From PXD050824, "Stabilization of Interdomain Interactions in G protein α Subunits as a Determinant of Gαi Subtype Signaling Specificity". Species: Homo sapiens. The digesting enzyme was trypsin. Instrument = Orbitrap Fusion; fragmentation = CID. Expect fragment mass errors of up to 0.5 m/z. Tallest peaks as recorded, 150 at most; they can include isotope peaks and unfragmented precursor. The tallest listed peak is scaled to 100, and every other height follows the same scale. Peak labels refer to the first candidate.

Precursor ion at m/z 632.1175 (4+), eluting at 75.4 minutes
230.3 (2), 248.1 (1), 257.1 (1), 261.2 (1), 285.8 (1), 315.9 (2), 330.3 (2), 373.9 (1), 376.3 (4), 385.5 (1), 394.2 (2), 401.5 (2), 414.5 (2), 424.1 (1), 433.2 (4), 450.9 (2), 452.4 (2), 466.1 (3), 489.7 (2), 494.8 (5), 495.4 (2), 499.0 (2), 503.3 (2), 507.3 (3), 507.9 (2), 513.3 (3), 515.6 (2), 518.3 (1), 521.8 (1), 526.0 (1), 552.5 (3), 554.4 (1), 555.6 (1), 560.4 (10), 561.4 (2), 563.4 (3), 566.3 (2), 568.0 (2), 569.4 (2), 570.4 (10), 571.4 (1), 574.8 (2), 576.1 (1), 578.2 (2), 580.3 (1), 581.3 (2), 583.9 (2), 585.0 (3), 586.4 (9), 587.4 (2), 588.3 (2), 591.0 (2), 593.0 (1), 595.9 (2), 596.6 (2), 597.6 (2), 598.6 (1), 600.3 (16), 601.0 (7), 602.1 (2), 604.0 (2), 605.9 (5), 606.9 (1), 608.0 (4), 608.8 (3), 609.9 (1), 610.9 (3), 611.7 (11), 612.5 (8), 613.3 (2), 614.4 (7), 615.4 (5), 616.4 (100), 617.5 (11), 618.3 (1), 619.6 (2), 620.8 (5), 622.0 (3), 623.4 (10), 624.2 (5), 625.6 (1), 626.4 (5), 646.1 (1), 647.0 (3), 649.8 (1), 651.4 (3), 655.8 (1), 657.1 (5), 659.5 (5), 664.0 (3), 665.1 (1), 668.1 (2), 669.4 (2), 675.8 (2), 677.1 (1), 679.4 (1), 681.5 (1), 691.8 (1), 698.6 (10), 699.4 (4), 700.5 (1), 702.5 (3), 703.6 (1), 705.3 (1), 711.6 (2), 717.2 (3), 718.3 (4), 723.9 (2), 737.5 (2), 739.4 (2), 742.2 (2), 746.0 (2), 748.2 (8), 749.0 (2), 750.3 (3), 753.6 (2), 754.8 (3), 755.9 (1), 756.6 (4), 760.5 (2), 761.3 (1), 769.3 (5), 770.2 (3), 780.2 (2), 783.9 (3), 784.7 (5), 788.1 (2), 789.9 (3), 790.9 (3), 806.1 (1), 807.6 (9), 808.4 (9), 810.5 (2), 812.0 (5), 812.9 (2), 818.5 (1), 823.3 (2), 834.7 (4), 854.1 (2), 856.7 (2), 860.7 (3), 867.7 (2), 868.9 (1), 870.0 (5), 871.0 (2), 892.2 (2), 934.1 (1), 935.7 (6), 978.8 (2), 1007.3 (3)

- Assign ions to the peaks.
  y(1): 376.3
y(3): 570.4
y(5): 756.6
b(7)²⁺: 600.3
b(9)²⁺: 698.6
b(10)²⁺: 748.2
y(3) 13C: 571.4

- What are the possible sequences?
  (+229.16)-K(+229.16)ISSNPNPVVQM(+15.99)SVGHK(+229.16) 0.99

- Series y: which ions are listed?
  y1, y3 and y5.

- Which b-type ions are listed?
  b7, b9 and b10.